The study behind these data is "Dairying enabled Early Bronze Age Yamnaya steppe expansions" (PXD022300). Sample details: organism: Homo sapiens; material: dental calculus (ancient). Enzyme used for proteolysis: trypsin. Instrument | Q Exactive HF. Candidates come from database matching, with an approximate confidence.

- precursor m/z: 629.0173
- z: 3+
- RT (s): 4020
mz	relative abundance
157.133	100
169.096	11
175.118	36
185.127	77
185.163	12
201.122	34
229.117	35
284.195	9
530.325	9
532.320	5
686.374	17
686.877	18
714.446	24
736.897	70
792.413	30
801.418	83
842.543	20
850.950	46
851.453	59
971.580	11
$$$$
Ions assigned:
175.118	y1 +R
530.325	y4 +ELL
714.446	y6 +AI
842.543	y7 +K
971.580	y8 +E
686.374	y12^2+
736.897	y13^2+ +T
801.418	y14^2+ +E
850.950	y15^2+ +V
185.127	b2 +AL
284.195	b3 +V
792.413	y14-18^2+
157.133	a2
201.122	VE-28 internal
229.117	VE internal
686.877	y12^2+ 13C
851.453	y15^2+ 13C
Plausible peptides: {"ALVETDGDIEKAIELLR": 0.99}
PTMs: none | Elemental formula: C82H141N21O29 | Theoretical neutral mass: 1884.0204 Da | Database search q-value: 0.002